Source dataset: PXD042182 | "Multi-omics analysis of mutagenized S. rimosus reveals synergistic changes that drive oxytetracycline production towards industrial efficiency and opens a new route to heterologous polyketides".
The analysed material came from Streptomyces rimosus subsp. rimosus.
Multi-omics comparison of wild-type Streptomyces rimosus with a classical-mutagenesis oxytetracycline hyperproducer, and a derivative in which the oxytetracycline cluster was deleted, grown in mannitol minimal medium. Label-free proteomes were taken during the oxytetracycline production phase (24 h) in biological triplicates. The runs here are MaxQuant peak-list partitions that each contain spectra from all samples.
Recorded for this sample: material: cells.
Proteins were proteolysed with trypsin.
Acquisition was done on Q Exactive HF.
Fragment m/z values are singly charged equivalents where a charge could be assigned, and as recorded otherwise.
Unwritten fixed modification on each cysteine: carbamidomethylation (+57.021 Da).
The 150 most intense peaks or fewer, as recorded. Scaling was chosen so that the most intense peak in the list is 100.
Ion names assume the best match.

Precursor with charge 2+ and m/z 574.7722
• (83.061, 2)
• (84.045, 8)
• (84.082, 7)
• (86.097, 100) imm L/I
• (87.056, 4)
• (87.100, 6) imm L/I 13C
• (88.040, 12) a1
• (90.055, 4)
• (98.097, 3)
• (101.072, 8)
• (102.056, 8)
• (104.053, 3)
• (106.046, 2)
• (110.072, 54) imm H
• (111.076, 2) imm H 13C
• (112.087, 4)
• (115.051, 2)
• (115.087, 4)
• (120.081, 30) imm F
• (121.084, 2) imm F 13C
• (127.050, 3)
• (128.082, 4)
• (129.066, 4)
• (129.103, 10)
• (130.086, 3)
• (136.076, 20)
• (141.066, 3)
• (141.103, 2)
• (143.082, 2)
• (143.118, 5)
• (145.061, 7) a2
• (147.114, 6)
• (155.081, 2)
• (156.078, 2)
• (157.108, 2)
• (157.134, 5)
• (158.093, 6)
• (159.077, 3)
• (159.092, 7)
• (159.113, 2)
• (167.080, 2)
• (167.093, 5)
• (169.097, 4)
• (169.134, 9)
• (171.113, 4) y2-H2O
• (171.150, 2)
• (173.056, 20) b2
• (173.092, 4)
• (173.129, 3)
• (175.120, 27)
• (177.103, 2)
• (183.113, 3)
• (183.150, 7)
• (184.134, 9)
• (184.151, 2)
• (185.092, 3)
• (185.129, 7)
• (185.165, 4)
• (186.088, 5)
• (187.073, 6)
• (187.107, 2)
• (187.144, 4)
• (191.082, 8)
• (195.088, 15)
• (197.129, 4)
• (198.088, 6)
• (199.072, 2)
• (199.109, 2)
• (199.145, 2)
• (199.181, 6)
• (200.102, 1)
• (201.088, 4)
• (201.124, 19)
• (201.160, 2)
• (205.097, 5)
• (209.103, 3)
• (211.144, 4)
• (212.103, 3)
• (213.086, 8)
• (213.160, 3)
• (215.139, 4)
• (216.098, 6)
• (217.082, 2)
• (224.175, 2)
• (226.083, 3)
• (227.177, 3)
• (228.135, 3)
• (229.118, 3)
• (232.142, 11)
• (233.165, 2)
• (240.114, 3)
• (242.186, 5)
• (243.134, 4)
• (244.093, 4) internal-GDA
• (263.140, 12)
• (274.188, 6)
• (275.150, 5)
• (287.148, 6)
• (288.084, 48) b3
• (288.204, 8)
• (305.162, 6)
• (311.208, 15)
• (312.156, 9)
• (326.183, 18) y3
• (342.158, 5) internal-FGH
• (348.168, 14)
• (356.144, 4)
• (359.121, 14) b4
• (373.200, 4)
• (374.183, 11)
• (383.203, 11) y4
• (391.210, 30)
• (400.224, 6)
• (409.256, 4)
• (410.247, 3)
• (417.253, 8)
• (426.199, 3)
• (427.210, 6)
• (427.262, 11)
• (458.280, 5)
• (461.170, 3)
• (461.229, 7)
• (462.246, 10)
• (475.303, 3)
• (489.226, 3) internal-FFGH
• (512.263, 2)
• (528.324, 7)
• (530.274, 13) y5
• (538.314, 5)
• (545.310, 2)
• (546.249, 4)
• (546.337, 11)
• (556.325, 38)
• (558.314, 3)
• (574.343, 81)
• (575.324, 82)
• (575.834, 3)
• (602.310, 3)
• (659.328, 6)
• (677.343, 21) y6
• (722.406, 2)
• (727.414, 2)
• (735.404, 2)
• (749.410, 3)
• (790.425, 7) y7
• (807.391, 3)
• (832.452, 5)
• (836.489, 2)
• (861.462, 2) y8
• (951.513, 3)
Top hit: DGDALFFGHGL (secure, 99%)
PTMs: none
Molecular formula: C53H73N13O16
Precursor mass error: +0.0 ppm
Cleavages seen: 7 of 10
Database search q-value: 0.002
From protein: Ketol-acid reductoisomerase (NADP(+)) (ilvC, A0ABY3YYL1)
Protein's organism: Streptomyces rimosus
Termini: one end was not made by the enzyme
Order not shown by the fragments: D1-G2, H9-L11